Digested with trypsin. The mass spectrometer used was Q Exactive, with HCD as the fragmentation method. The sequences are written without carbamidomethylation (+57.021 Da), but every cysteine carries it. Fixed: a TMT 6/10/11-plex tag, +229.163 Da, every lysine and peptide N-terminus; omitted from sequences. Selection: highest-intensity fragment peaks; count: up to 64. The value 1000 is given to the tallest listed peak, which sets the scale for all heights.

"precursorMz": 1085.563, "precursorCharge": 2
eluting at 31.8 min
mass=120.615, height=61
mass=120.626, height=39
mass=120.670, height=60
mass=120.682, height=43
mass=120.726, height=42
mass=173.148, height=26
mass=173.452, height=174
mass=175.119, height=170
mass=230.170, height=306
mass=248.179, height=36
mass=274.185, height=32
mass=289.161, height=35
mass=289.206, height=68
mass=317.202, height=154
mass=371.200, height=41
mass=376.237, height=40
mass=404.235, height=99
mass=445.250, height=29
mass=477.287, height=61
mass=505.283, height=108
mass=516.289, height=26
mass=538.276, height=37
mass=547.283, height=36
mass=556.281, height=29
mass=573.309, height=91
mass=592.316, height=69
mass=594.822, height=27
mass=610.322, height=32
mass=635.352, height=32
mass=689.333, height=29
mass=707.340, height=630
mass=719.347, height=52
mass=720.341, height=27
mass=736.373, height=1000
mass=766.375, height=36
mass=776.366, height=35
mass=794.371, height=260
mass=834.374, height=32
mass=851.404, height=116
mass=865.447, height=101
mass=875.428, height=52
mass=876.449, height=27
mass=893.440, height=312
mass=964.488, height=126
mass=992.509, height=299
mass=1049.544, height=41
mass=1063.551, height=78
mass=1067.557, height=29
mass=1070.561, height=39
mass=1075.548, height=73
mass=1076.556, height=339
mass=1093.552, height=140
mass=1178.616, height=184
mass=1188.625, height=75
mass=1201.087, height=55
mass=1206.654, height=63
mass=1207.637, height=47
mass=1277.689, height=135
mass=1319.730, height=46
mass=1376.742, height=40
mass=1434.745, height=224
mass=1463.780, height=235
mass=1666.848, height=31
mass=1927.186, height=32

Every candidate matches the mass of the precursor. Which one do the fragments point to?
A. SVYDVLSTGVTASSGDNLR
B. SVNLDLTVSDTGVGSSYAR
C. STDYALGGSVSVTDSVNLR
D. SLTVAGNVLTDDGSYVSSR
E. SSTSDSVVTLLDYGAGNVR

E

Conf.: firm
Fragment ions:
175.119	y1
230.170	tag ion
274.185	y2
289.206	a1
317.202	b1
371.200	y3-NH3
376.237	a2
404.235	b2
445.250	y4
477.287	a3
505.283	b3
516.289	y5
556.281	y6-NH3
573.309	y6
592.316	b4
689.333	b5-H2O
707.340	b5
719.347	y7-NH3
736.373	y7
766.375	a6
776.366	b6-H2O
794.371	b6
834.374	y8-NH3
851.404	y8
865.447	a7
875.428	b7-H2O
893.440	b7
964.488	y9
992.509	b8
1075.548	b9-H2O
1076.556	p-H2O++
1093.552	b9
1178.616	y11
1188.625	b10-H2O
1206.654	b10
1277.689	y12
1319.730	b11
1376.742	y13
1434.745	b12
1463.780	y14